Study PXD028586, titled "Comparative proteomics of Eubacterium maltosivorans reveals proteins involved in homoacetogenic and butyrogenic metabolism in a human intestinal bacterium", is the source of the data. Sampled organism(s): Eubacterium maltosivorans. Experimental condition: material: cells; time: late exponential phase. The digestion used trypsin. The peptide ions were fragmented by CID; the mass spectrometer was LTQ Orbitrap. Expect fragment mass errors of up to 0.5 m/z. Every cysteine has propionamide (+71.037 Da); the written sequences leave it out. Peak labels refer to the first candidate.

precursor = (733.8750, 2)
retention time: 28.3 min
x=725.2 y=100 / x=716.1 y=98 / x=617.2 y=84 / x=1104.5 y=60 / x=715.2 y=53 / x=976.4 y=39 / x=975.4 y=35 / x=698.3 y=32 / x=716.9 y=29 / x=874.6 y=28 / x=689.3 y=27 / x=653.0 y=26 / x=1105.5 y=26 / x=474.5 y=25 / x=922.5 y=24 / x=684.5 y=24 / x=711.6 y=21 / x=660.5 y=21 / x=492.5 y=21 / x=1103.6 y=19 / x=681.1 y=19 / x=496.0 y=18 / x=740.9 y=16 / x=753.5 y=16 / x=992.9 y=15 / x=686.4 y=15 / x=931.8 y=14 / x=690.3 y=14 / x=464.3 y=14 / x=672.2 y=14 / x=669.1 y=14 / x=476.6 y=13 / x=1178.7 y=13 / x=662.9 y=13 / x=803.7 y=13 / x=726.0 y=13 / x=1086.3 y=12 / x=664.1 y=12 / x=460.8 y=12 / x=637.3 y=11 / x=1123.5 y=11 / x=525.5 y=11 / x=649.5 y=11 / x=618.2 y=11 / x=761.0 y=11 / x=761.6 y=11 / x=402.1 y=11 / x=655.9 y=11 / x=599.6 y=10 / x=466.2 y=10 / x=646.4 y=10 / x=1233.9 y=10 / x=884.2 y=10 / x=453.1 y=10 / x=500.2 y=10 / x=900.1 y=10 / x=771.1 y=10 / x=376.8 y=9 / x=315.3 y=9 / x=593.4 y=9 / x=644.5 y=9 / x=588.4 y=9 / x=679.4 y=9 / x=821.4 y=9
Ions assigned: 464.3 = a4 | 492.5 = b4 | 593.4 = b5 | 617.2 = y11^2 | 646.4 = y6 | 698.3 = y12^2 | 725.2 = precursor-18^2 | 821.4 = b7 | 874.6 = y8 | 975.4 = y9 | 1104.5 = y10 | 1105.5 = y10 isotope | 1178.7 = b10
Call: AYKETLDEEVAAK
Confidence in the match: 99%
Also possible: -
Modified residues: none
Elemental formula: C64H103N15O24
Error: +3.7 ppm
Matched intensity: 34%
Cleavages seen: 7 of 12
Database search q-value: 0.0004
Taxon: Eubacterium maltosivorans
Observed mass: 1465.735 Da
Stretches of unproven order: L6-D7, E8-V10, A11-K13